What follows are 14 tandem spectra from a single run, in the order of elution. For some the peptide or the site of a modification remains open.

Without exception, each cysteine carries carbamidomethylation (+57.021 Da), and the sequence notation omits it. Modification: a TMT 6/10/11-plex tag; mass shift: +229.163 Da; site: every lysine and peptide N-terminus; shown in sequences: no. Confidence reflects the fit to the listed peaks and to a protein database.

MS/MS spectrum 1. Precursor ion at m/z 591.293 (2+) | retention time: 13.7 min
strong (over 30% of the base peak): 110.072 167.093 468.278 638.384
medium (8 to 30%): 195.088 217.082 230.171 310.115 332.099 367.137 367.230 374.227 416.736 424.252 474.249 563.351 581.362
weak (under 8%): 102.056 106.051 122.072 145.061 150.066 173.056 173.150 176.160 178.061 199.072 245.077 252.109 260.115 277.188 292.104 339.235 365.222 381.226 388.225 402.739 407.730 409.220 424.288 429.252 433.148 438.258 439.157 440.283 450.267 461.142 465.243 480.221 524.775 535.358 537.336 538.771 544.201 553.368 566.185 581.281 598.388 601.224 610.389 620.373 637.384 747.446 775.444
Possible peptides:
* HTLGHGDES | 99%
Explained peaks:
m/z 110.072: imm H
m/z 638.384: b4
m/z 167.093: int. GH-CO
m/z 468.278: b2
m/z 581.362: b3
m/z 230.171: whole tag
m/z 367.230: b1
m/z 195.088: int. GH
m/z 474.249: b7++
m/z 310.115: int. HGD
m/z 217.082: y2-H2O
m/z 416.736: b6++
m/z 563.351: b3-H2O
m/z 367.137: int. GHGD
m/z 388.225: b5++
m/z 553.368: a3
m/z 339.235: a1
m/z 440.283: a2
m/z 173.056: int. GD
m/z 465.243: b7-H2O++
m/z 450.267: b2-H2O
m/z 102.056: imm E
m/z 747.446: a5
m/z 620.373: b4-H2O
m/z 544.201: y5
m/z 106.051: y1
m/z 407.730: b6-H2O++
m/z 439.157: int. HGDE
m/z 252.109: int. GHG
m/z 601.224: y6
m/z 775.444: b5
m/z 610.389: a4
m/z 538.771: b8++
m/z 245.077: int. DE
m/z 145.061: int. GD-CO
m/z 409.220: int. TLGH

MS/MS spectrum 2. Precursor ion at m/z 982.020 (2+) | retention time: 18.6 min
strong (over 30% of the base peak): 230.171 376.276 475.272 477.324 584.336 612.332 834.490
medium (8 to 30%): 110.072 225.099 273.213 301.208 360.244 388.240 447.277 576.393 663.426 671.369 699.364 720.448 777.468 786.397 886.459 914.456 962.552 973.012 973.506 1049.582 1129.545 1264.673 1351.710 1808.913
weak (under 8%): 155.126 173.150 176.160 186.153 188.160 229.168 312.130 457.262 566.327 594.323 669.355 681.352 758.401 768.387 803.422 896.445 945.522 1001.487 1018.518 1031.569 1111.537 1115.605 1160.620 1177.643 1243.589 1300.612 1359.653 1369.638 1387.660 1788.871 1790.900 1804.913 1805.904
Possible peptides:
* ASSHSSQSQGGGSVTK | 99%
Explained peaks:
m/z 230.171: whole tag
m/z 376.276: y1
m/z 477.324: y2
m/z 475.272: b3
m/z 834.490: y7
m/z 612.332: b4
m/z 584.336: a4
m/z 388.240: b2
m/z 699.364: b5
m/z 301.208: b1
m/z 914.456: b7
m/z 1049.582: y9
m/z 447.277: a3
m/z 273.213: a1
m/z 1264.673: y11
m/z 1351.710: y12
m/z 973.506: prec-NH3++
m/z 777.468: y6
m/z 663.426: y4
m/z 576.393: y3
m/z 786.397: b6
m/z 720.448: y5
m/z 110.072: imm H
m/z 671.369: a5
m/z 225.099: int. SH
m/z 962.552: y8
m/z 886.459: a7
m/z 360.244: a2
m/z 1129.545: b9
m/z 973.012: prec-H2O++
m/z 758.401: a6
m/z 457.262: b3-H2O
m/z 594.323: b4-H2O
m/z 768.387: b6-H2O
m/z 945.522: y8-NH3
m/z 681.352: b5-H2O
m/z 1001.487: b8
m/z 312.130: int. SSH
m/z 1177.643: y10
m/z 896.445: b7-H2O
m/z 1243.589: b11
m/z 1369.638: b13-H2O
m/z 1160.620: y10-NH3
m/z 1111.537: b9-H2O
m/z 1031.569: y9-H2O
m/z 1300.612: b12

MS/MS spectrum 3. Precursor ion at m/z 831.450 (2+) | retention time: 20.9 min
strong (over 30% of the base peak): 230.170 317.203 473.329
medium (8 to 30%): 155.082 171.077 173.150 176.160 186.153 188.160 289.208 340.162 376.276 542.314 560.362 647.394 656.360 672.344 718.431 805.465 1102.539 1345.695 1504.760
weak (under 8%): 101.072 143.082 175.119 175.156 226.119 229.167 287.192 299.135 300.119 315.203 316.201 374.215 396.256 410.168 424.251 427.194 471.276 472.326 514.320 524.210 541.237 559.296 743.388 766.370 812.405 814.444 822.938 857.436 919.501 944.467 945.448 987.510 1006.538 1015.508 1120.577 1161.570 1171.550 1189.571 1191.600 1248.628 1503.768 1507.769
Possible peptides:
* SPGANSNSASSPK | 99%
Explained peaks:
m/z 230.170: whole tag
m/z 473.329: y2
m/z 317.203: b1
m/z 289.208: a1
m/z 647.394: y4
m/z 560.362: y3
m/z 376.276: y1
m/z 1345.695: y12
m/z 718.431: y5
m/z 805.465: y6
m/z 656.360: b5
m/z 340.162: int. PGAN
m/z 1102.539: b10
m/z 542.314: b4
m/z 155.082: int. PG
m/z 226.119: int. PGA
m/z 514.320: a4
m/z 471.276: b3
m/z 1006.538: y8
m/z 1189.571: b11
m/z 1015.508: b9
m/z 919.501: y7
m/z 857.436: b7
m/z 944.467: b8
m/z 427.194: int. PGANS
m/z 822.938: prec-NH3++
m/z 1161.570: a11
m/z 1171.550: b11-H2O
m/z 987.510: a9
m/z 743.388: b6
m/z 1120.577: y9
m/z 1248.628: y11
m/z 541.237: int. PGANSN

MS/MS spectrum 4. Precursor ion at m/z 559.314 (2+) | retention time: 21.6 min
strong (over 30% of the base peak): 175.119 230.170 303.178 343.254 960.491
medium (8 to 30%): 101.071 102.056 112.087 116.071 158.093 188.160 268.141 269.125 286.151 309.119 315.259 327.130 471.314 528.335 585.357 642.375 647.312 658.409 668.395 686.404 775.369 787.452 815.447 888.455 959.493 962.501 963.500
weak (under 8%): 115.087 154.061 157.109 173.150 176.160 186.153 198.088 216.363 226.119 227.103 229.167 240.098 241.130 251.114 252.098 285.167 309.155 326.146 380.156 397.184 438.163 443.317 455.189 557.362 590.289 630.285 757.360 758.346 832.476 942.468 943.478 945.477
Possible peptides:
* LQGGTEQR | 99%
Explained peaks:
m/z 230.170: whole tag
m/z 303.178: y2
m/z 175.119: y1
m/z 343.254: b1
m/z 471.314: b2
m/z 315.259: a1
m/z 585.357: b4
m/z 658.409: a5
m/z 815.447: b6
m/z 686.404: b5
m/z 286.151: y2-NH3
m/z 158.093: y1-NH3
m/z 787.452: a6
m/z 775.369: y7
m/z 528.335: b3
m/z 647.312: y6
m/z 101.071: imm Q
m/z 102.056: imm E
m/z 668.395: b5-H2O
m/z 112.087: imm R-NH3
m/z 758.346: y7-NH3
m/z 157.109: y1-H2O
m/z 757.360: y7-H2O
m/z 443.317: a2
m/z 557.362: a4
m/z 590.289: y5
m/z 630.285: y6-NH3
m/z 285.167: y2-H2O

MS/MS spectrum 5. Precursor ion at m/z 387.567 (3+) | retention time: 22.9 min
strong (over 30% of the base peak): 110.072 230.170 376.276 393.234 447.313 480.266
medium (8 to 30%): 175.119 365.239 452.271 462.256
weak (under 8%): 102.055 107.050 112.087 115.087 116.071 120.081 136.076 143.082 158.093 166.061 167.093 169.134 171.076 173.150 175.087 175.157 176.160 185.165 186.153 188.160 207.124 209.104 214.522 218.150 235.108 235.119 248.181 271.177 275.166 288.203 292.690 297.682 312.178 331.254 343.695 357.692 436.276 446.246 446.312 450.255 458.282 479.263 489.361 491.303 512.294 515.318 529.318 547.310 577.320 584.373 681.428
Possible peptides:
* RPTPAPHR | 75%
* something else | 25%
Explained peaks:
m/z 480.266: y4
m/z 230.170: whole tag
m/z 110.072: imm H
m/z 175.119: y1
m/z 462.256: y4-H2O
m/z 584.373: b3
m/z 292.690: b3++
m/z 158.093: y1-NH3
m/z 112.087: imm R-NH3
m/z 577.320: y5
m/z 312.178: y2
m/z 681.428: b4

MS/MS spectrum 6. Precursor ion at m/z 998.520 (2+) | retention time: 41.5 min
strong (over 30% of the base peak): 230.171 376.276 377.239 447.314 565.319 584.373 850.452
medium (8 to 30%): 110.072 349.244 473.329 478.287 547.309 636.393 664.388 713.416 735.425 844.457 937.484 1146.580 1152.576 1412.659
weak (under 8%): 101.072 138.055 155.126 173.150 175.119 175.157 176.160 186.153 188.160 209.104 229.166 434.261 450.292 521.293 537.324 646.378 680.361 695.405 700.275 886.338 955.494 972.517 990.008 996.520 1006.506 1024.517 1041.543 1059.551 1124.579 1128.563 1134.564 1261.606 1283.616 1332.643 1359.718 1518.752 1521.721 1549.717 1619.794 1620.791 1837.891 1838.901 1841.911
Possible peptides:
* FTSVADSSQMEHAK | 99%
Explained peaks:
m/z 230.171: whole tag
m/z 850.452: b6
m/z 447.314: y2
m/z 376.276: y1
m/z 584.373: y3
m/z 565.319: b3
m/z 377.239: b1
m/z 664.388: b4
m/z 110.072: imm H
m/z 349.244: a1
m/z 478.287: b2
m/z 1146.580: y8
m/z 735.425: b5
m/z 1152.576: b9
m/z 1412.659: b11
m/z 636.393: a4
m/z 713.416: y4
m/z 844.457: y5
m/z 547.309: b3-H2O
m/z 937.484: b7
m/z 1332.643: y10
m/z 646.378: b4-H2O
m/z 537.324: a3
m/z 1024.517: b8
m/z 1283.616: b10
m/z 1261.606: y9
m/z 1134.564: b9-H2O
m/z 450.292: a2
m/z 209.104: int. HA
m/z 695.405: y4-H2O
m/z 1041.543: y7-H2O
m/z 1620.791: y13 iso1
m/z 1059.551: y7
m/z 1006.506: b8-H2O
m/z 1124.579: a9
m/z 1518.752: y12
m/z 1619.794: y13
m/z 1549.717: b12
m/z 1521.721: a12
m/z 972.517: y6
m/z 990.008: prec-NH3++
m/z 955.494: y6-NH3
m/z 996.520: a8
m/z 1128.563: y8-H2O
m/z 101.072: imm Q

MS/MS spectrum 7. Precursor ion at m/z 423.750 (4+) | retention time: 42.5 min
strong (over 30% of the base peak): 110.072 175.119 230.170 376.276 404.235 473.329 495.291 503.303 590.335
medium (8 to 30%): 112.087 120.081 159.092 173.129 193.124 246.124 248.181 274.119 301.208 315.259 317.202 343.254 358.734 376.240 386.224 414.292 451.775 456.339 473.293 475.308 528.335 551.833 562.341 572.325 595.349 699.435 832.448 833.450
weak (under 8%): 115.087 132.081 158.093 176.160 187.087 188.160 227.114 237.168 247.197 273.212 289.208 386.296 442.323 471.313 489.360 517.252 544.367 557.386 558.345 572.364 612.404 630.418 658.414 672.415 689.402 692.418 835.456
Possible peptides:
* SSVSLSWSRPK | 90%
Explained peaks:
m/z 230.170: whole tag
m/z 404.235: b2
m/z 473.329: y2
m/z 495.291: y6++
m/z 376.276: y1
m/z 590.335: b4
m/z 503.303: b3
m/z 572.325: b4-H2O
m/z 317.202: b1
m/z 376.240: a2
m/z 451.775: y5++
m/z 475.308: a3
m/z 159.092: imm W
m/z 358.734: y4++
m/z 246.124: int. SW-CO
m/z 274.119: int. SW
m/z 386.224: b2-H2O
m/z 699.435: y4-NH3
m/z 551.833: y7++
m/z 595.349: y8++
m/z 112.087: imm R-NH3
m/z 562.341: a4
m/z 289.208: a1
m/z 237.168: y2++
m/z 517.252: int. SWSR
m/z 612.404: y3-NH3

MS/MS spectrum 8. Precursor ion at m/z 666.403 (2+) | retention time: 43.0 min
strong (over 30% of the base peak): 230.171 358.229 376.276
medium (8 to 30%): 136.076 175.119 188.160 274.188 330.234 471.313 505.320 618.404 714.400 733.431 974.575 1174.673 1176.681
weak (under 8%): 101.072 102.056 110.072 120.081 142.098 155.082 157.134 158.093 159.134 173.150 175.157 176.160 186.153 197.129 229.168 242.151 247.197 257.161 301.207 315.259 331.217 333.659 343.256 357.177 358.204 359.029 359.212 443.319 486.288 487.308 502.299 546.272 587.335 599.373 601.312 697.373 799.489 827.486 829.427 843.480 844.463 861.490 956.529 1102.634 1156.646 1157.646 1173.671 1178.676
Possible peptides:
* QIQDLEK | 98%
Explained peaks:
m/z 230.171: whole tag
m/z 358.229: b1
m/z 376.276: y1
m/z 714.400: b4
m/z 330.234: a1
m/z 618.404: y3
m/z 471.313: b2
m/z 505.320: y2
m/z 733.431: y4
m/z 974.575: y6
m/z 599.373: b3
m/z 827.486: b5
m/z 956.529: b6
m/z 443.319: a2
m/z 861.490: y5
m/z 844.463: y5-NH3
m/z 357.177: int. IQD
m/z 101.072: imm Q
m/z 487.308: y2-H2O
m/z 697.373: b4-NH3
m/z 242.151: int. IQ
m/z 799.489: a5
m/z 843.480: y5-H2O
m/z 102.056: imm E

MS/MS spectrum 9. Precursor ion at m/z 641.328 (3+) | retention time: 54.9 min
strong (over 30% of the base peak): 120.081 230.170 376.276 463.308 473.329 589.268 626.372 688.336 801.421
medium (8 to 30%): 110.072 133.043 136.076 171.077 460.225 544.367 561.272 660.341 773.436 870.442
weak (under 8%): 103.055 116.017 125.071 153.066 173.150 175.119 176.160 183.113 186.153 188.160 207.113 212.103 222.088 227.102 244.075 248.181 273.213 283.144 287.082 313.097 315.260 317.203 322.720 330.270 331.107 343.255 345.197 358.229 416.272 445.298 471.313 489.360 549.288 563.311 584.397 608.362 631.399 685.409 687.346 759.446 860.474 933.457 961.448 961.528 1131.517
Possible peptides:
* DDEVICTSFYSK | 99%
Explained peaks:
m/z 688.336: b4
m/z 589.268: b3
m/z 230.170: whole tag
m/z 463.308: y2
m/z 120.081: imm F
m/z 626.372: y3
m/z 376.276: y1
m/z 801.421: b5
m/z 460.225: b2
m/z 660.341: a4
m/z 136.076: imm Y
m/z 133.043: imm C(cam)
m/z 773.436: y4
m/z 860.474: y5
m/z 345.197: b1
m/z 317.203: a1
m/z 961.448: b6
m/z 1131.517: b8-H2O
m/z 933.457: a6
m/z 445.298: y2-H2O
m/z 608.362: y3-H2O
m/z 961.528: y6

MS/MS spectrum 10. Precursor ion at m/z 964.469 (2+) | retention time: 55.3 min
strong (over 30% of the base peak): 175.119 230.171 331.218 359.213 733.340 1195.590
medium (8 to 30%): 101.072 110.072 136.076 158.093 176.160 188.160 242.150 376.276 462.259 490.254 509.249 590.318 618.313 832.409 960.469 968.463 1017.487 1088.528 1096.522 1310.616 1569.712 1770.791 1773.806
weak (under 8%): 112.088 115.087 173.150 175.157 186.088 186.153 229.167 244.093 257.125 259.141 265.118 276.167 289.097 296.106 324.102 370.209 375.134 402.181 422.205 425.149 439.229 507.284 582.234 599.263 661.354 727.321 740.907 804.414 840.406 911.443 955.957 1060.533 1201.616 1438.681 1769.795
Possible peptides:
* EMQDVQGALQCYTR | 99%
Explained peaks:
m/z 230.171: whole tag
m/z 733.340: b4
m/z 359.213: b1
m/z 1195.590: y10
m/z 175.119: y1
m/z 331.218: a1
m/z 490.254: b2
m/z 832.409: b5
m/z 1088.528: b8
m/z 968.463: y8
m/z 618.313: b3
m/z 1017.487: b7
m/z 960.469: b6
m/z 1096.522: y9
m/z 136.076: imm Y
m/z 462.259: a2
m/z 158.093: y1-NH3
m/z 1310.616: y11
m/z 590.318: a3
m/z 242.150: int. LQ
m/z 101.072: imm Q
m/z 1569.712: y13
m/z 259.141: y2-NH3
m/z 599.263: y4
m/z 439.229: y3
m/z 296.106: int. CY-CO
m/z 186.088: int. QG
m/z 276.167: y2
m/z 1201.616: b9
m/z 112.088: imm R-NH3
m/z 375.134: int. MQD
m/z 955.957: prec-NH3++
m/z 727.321: y5
m/z 840.406: y6
m/z 422.205: y3-NH3
m/z 582.234: y4-NH3
m/z 911.443: y7
m/z 1438.681: y12
m/z 804.414: a5
m/z 257.125: int. QGA
m/z 289.097: int. QC
m/z 244.093: int. QD
m/z 1060.533: a8
m/z 370.209: int. QGAL
m/z 324.102: int. CY
m/z 425.149: int. CYT
m/z 402.181: int. LQC
m/z 265.118: int. YT

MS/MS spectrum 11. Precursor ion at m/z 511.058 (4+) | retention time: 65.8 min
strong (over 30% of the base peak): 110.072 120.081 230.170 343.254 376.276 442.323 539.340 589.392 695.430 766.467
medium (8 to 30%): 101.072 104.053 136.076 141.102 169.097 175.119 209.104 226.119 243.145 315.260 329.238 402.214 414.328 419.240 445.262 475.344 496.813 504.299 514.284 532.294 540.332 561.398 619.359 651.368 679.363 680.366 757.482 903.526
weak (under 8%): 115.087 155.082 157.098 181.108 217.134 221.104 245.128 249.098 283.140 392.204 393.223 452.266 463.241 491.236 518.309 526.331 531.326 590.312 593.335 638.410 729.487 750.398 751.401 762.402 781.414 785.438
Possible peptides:
* LVFPAVGPQHAGVYK | 99%
Explained peaks:
m/z 120.081: imm F
m/z 589.392: b3
m/z 442.323: b2
m/z 230.170: whole tag
m/z 343.254: b1
m/z 110.072: imm H
m/z 695.430: y4
m/z 376.276: y1
m/z 766.467: y5
m/z 539.340: y2
m/z 757.482: b5
m/z 315.260: a1
m/z 136.076: imm Y
m/z 414.328: a2
m/z 141.102: int. PA-CO
m/z 561.398: a3
m/z 169.097: int. PA
m/z 226.119: int. PQ
m/z 903.526: y6
m/z 209.104: int. HA
m/z 101.072: imm Q
m/z 638.410: y3
m/z 452.266: y6++
m/z 157.098: int. VG
m/z 729.487: a5
m/z 181.108: int. HA-CO
m/z 217.134: int. FP-CO
m/z 155.082: int. GP
m/z 593.335: y9++
m/z 491.236: int. PQHAG
m/z 245.128: int. FP
m/z 283.140: int. GPQ
Apparently also in the isolation window: AGSSFTMTVPFR (3+), giving y1 175.119, y3 419.240, b3 445.262, y4 518.309, b4 532.294, y5 619.359, b5 679.363, y6 750.398

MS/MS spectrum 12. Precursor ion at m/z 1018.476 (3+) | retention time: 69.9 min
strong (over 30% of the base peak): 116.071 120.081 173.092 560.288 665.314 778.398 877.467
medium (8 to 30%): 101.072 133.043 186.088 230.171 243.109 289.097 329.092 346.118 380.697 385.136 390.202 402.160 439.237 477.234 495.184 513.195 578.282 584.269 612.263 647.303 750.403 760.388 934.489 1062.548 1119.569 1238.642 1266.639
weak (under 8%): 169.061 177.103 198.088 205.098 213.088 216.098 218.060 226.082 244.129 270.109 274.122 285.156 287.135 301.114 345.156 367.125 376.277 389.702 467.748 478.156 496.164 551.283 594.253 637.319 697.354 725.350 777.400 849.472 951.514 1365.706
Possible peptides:
* CSTSLVGQGFVPDGDQVLCQGCSQAGP | 99%
Explained peaks:
m/z 778.398: b5
m/z 877.467: b6
m/z 665.314: b4
m/z 120.081: imm F
m/z 116.071: y1
m/z 173.092: y2
m/z 385.136: int. PDGD
m/z 1119.569: b9
m/z 186.088: int. GQ
m/z 647.303: b4-H2O
m/z 934.489: b7
m/z 513.195: int. PDGDQ
m/z 750.403: a5
m/z 760.388: b5-H2O
m/z 612.263: int. PDGDQV
m/z 230.171: whole tag
m/z 243.109: int. GQG
m/z 1266.639: b10
m/z 1062.548: b8
m/z 578.282: b3
m/z 390.202: b1
m/z 1238.642: a10
m/z 346.118: int. CQG
m/z 289.097: int. CQ
m/z 101.072: imm Q
m/z 133.043: imm C(cam)
m/z 477.234: b2
m/z 213.088: int. PD
m/z 216.098: int. SQ
m/z 270.109: int. PDG
m/z 849.472: a6
m/z 1365.706: b11
m/z 637.319: a4
m/z 177.103: int. GF-CO
m/z 287.135: int. SQA
m/z 218.060: int. GC
m/z 301.114: int. GDQ
m/z 198.088: int. SQ-H2O
m/z 244.129: y3
m/z 274.122: int. LC
m/z 285.156: int. VGQ
m/z 205.098: int. GF

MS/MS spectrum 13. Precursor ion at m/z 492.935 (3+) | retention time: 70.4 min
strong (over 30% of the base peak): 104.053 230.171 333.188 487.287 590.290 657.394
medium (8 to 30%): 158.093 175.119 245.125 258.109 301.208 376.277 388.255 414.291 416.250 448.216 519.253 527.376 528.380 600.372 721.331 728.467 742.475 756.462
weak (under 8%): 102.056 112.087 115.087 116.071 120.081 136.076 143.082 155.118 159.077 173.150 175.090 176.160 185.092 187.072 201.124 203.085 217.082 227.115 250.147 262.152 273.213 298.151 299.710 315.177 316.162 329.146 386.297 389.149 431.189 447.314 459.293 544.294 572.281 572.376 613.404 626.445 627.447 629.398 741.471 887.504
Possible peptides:
* WALGVMAADASR | 99%
Explained peaks:
m/z 657.394: b4
m/z 487.287: b2
m/z 333.188: y3
m/z 230.171: whole tag
m/z 590.290: y6
m/z 104.053: imm M
m/z 600.372: b3
m/z 416.250: b1
m/z 756.462: b5
m/z 519.253: y5
m/z 175.119: y1
m/z 721.331: y7
m/z 448.216: y4
m/z 728.467: a5
m/z 258.109: int. AAD
m/z 245.125: y2-NH3
m/z 158.093: y1-NH3
m/z 388.255: a1
m/z 459.293: a2
m/z 175.090: int. MA-CO
m/z 115.087: int. AA-CO
m/z 572.376: a3
m/z 316.162: y3-NH3
m/z 203.085: int. MA
m/z 143.082: int. AA
m/z 187.072: int. AD
m/z 159.077: int. AS
m/z 262.152: y2
m/z 315.177: y3-H2O
m/z 431.189: y4-NH3
m/z 112.087: imm R-NH3
m/z 389.149: int. MAAD
m/z 629.398: a4
m/z 887.504: b6
m/z 572.281: y6-H2O
m/z 329.146: int. AADA

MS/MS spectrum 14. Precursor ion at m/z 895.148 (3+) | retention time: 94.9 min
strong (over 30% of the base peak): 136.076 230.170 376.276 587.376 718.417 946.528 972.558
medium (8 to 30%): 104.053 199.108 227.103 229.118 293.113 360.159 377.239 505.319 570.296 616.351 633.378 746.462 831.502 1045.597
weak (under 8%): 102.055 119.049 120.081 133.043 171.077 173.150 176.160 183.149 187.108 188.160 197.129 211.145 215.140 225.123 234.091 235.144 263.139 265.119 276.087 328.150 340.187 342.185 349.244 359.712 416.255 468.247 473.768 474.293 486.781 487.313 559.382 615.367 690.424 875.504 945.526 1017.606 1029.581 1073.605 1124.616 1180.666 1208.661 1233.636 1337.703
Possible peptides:
* FPLMLDVYELCTPELQEK | 99%
Explained peaks:
m/z 946.528: b6
m/z 718.417: b4
m/z 136.076: imm Y
m/z 230.170: whole tag
m/z 972.558: y6
m/z 587.376: b3
m/z 376.276: y1
m/z 1045.597: b7
m/z 377.239: b1
m/z 505.319: y2
m/z 633.378: y3
m/z 746.462: y4
m/z 227.103: int. PE
m/z 293.113: int. YE
m/z 199.108: int. TP
m/z 229.118: int. LD
m/z 831.502: b5
m/z 104.053: imm M
m/z 616.351: y3-NH3
m/z 360.159: int. MLD
m/z 570.296: int. PLMLD
m/z 349.244: a1
m/z 1337.703: b9
m/z 1073.605: y7
m/z 1208.661: b8
m/z 875.504: y5
m/z 265.119: int. YE-CO
m/z 340.187: int. PEL
m/z 102.055: imm E
m/z 133.043: imm C(cam)
m/z 1233.636: y8
m/z 690.424: a4
m/z 211.145: int. PL
m/z 486.781: y6++
m/z 120.081: imm F
m/z 559.382: a3
m/z 1017.606: a7
m/z 468.247: int. PELQ
m/z 615.367: y3-H2O
m/z 342.185: int. PLM
m/z 235.144: int. VY-CO
m/z 183.149: int. PL-CO
m/z 263.139: int. VY
m/z 328.150: int. TPE
m/z 487.313: y2-H2O
m/z 474.293: b2
m/z 1180.666: a8

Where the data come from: Species of origin: Mus musculus. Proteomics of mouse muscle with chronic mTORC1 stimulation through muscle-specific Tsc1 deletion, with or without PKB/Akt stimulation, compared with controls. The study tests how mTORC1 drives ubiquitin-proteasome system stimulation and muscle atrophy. Conditions of this sample: material: skeletal muscle. For digestion, trypsin was used. Tandem mass spectra were obtained on Q Exactive HF.